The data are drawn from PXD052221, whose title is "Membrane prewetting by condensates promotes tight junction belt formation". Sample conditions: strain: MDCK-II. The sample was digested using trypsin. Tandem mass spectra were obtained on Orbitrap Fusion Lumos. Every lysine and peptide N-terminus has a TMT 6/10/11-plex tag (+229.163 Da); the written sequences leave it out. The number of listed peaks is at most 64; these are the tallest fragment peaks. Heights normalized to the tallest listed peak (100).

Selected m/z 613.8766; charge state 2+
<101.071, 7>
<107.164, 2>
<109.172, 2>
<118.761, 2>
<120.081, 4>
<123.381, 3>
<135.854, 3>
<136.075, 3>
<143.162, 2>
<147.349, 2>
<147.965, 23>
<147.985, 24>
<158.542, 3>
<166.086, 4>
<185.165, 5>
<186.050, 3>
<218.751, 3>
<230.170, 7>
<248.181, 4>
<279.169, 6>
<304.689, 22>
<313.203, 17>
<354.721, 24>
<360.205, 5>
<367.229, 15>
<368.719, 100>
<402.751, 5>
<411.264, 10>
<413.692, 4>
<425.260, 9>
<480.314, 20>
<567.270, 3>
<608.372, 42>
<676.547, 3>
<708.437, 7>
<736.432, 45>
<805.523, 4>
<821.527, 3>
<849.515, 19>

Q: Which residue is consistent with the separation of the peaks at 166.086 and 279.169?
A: gap=113.083; residue=leucine or isoleucine (L/I); residue mass=113.084

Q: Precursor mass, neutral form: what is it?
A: Take the m/z, subtract 1.00728, multiply what remains by 2, and you get 1225.739 Da.

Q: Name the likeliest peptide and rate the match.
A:
1) HIQQIVLF	0.99

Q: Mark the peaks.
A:
- imm Q, 101.071
- imm F, 120.081
- y1, 166.086
- intact tag, 230.170
- y2, 279.169
- b4-NH3^2, 360.205
- b1, 367.229
- b4^2, 368.719
- b5^2, 425.260
- b2, 480.314
- b3, 608.372
- a4, 708.437
- b4, 736.432
- b5, 849.515

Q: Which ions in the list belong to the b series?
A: b1, b2, b3, b4 and b5.

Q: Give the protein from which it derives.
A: Coiled-coil domain-containing protein 80 (CCDC80, A0A8P0SFM7), residues 215 to 222 (shared; other genes: 1).